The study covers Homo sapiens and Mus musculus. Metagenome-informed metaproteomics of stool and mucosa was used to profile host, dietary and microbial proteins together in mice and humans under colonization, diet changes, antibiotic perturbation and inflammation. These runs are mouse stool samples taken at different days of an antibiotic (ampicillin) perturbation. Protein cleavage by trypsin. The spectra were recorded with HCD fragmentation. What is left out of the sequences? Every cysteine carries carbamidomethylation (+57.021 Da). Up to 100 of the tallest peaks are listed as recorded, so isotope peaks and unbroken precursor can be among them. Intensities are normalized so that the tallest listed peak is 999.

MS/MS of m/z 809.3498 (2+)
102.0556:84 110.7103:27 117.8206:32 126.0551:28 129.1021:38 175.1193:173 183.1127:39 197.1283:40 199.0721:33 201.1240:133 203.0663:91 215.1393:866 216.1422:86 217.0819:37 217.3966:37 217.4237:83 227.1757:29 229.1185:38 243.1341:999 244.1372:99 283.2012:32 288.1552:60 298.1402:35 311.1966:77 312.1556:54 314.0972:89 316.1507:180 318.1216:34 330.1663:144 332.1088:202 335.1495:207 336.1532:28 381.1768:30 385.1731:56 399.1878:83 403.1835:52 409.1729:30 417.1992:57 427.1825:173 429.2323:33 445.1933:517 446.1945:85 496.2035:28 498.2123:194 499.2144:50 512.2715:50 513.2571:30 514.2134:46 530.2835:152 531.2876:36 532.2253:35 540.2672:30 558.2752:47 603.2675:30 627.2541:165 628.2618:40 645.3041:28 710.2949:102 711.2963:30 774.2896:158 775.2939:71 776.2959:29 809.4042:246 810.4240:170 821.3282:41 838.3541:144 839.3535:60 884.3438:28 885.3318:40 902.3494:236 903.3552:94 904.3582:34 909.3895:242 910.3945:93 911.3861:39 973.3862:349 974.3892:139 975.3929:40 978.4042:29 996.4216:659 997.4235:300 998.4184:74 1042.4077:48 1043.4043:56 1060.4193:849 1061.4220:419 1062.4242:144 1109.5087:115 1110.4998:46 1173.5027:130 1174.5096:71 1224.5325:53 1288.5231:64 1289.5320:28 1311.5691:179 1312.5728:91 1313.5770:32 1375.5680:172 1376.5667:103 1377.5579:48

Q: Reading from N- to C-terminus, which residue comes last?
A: Arginine, written R.

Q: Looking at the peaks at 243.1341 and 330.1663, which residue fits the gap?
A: The gap equals 87.0322 and corresponds to serine (S), which has a residue mass of 87.0320.

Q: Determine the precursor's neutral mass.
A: Using (m/z − 1.00728) × 2, the mass is 1616.685 Da.

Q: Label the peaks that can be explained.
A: 175.12 -> y1 +R, 335.15 -> y2 +C, 498.21 -> y3 +Y, 627.25 -> y4 +E, 774.29 -> y5 +M[Oxidation], 902.35 -> y6 +Q, 973.39 -> y7 +A, 1060.42 -> y8 +S, 1173.50 -> y9 +I, 1288.52 -> y10 +D, 1375.57 -> y11 +S, 243.13 -> b2 +LE, 330.17 -> b3 +S, 445.19 -> b4 +D, 558.28 -> b5 +I, 645.30 -> b6 +S, 318.12 -> y2-NH3, 710.29 -> y5-CH4SO, 838.35 -> y6-CH4SO, 884.34 -> y6-H2O, 885.33 -> y6-NH3, 909.39 -> y7-CH4SO, 996.42 -> y8-CH4SO, 1042.41 -> y8-H2O, 1109.51 -> y9-CH4SO, 1224.53 -> y10-CH4SO, 1311.57 -> y11-CH4SO, 312.16 -> b3-H2O, 427.18 -> b4-H2O, 540.27 -> b5-H2O, 215.14 -> a2, 417.20 -> a4, 530.28 -> a5, 183.11 -> int(IS-H2O), 199.07 -> int(ES-H2O), 201.12 -> int(IS), 203.07 -> int(SD), 217.08 -> int(ES), 229.12 -> int(DI), 298.14 -> int(SDI-H2O), 314.10 -> int(ESD-H2O), 316.15 -> int(SDI), 332.11 -> int(ESD), 403.18 -> int(SDIS), 102.06 -> imm E, 216.14 -> a2 isotope, 244.14 -> b2 isotope, 336.15 -> y2 isotope, 446.19 -> b4 isotope, 499.21 -> y3 isotope, 531.29 -> a5 isotope, 628.26 -> y4 isotope, 711.30 -> y5-CH4SO isotope, 775.29 -> y5 isotope, 776.30 -> y5 2nd isotope, 839.35 -> y6-CH4SO isotope, 903.36 -> y6 isotope, 904.36 -> y6 2nd isotope, 910.39 -> y7-CH4SO isotope, 974.39 -> y7 isotope, 975.39 -> y7 2nd isotope, 997.42 -> y8-CH4SO isotope, 998.42 -> y8-CH4SO 2nd isotope, 1043.40 -> y8-H2O isotope, 1061.42 -> y8 isotope, 1062.42 -> y8 2nd isotope, 1174.51 -> y9 isotope, 1289.53 -> y10 isotope, 1312.57 -> y11-CH4SO isotope, 1313.58 -> y11-CH4SO 2nd isotope, 1376.57 -> y11 isotope

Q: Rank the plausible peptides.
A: LESDISAQM[Oxidation]EYCR, probability 99%

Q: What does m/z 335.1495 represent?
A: The peak at m/z 335.1495 is y2: the last 2 residues (CR), charge 1+.

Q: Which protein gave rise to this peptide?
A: Fibrinogen beta chain (Fgb, Q8K0E8, Mus musculus), residues 202 to 214.

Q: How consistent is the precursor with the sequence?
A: Error +2.5 ppm vs. calculated m/z 809.3478.